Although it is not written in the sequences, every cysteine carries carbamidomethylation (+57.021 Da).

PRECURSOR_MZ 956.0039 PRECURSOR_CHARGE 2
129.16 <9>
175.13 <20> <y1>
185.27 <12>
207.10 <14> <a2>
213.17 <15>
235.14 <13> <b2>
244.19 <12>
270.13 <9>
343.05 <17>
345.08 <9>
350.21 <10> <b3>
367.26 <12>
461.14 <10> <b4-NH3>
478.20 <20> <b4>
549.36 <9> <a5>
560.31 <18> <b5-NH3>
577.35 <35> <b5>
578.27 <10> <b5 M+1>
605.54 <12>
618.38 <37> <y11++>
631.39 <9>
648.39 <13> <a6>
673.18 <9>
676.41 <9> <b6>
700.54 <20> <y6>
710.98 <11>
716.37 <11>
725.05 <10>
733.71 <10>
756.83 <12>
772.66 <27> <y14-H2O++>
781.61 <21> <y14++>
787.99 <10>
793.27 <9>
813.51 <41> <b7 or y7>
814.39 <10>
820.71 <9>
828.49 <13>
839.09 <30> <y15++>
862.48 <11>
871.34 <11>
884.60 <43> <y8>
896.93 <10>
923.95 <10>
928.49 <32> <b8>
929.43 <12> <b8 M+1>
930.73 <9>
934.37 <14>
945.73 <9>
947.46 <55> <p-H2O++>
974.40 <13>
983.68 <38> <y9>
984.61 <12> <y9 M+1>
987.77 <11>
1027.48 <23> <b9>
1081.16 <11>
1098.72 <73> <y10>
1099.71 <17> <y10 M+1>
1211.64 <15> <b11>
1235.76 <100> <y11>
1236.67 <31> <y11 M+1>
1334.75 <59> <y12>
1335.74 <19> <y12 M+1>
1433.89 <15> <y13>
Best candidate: AYDQVVHDVALQNLAVR
Certainty: very strong
Alternative assignments: nothing close
Modified residues: none
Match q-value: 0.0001
Source protein: 1-deoxy-D-xylulose-5-phosphate synthase (dxs, A0A2N9ATQ0)
Position in protein: 414-430
Observed mass: 1909.993 Da
Order not fixed by the main ion series: A1-Y2, A10-L11, Q12-V16

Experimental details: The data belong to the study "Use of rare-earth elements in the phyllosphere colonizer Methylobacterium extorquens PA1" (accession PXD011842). Sample from Methylorubrum extorquens PA1. Recorded for this sample: strain: PA1; material: bacterial cells. Enzymatic digestion was performed using trypsin. The instrument in this experiment was Orbitrap Fusion; ions were fragmented by HCD. Fragments were measured at unit resolution, so match them within 0.5 m/z.